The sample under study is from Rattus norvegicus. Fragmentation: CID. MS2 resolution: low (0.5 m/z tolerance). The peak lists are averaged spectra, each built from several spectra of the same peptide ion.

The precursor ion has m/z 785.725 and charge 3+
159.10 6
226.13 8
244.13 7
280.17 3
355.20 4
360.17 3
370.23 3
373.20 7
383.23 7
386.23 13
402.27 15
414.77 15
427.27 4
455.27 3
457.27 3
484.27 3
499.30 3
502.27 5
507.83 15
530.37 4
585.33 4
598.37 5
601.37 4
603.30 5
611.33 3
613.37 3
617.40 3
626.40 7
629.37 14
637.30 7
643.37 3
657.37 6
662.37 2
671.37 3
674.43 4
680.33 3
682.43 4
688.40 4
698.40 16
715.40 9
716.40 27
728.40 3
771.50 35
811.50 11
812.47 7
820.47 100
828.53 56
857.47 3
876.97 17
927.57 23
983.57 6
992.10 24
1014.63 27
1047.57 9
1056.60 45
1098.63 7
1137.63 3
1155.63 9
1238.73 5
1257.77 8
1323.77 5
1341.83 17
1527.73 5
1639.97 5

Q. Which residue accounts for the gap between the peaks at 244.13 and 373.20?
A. Difference 129.07, in line with glutamate (E) (residue mass 129.04).

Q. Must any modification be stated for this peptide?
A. Modifications to report: none.

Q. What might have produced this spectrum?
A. DKEETLPLGDGWWGPGSKPSAK (prob. 99%)

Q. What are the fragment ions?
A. 820.47: y16²⁺, 828.53: y9, 1056.60: y20²⁺, 771.50: y8, 1014.63: y10, 716.40: b6, 992.10: y19²⁺, 927.57: y18²⁺, 876.97: y17²⁺, 1341.83: b12, 698.40: b6-H2O, 507.83: y10²⁺, 414.77: y9²⁺, 402.27: y4, 629.37: y12²⁺, 386.23: y8²⁺, 811.50: y9-NH3 or y16-H2O²⁺, 715.40: y14²⁺, 1047.57: y20-H2O²⁺, 1155.63: b11, 1257.77: y12, 226.13: b2-H2O, 1098.63: b10, 244.13: b2, 373.20: b3, 983.57: b9, 657.37: y7-NH3, 159.10: Imm-W, 502.27: b4, 1323.77: b12-H2O, 1527.73: b13, 1639.97: y16, 603.30: b5, 674.43: y7, 355.20: b3-H2O, 688.40: a6, 530.37: y5, 671.37: b12²⁺, 484.27: b4-H2O, 617.40: y6, 1137.63: b11-H2O

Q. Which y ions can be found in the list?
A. y4, y5, y6, y7, y8, y9, y10, y12, y14, y16, y17, y18, y19 and y20.

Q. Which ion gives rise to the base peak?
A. For m/z 820.47, the assignment is y16²⁺: the last 16 residues (PLGDGWWGPGSKPSAK), charge 2+.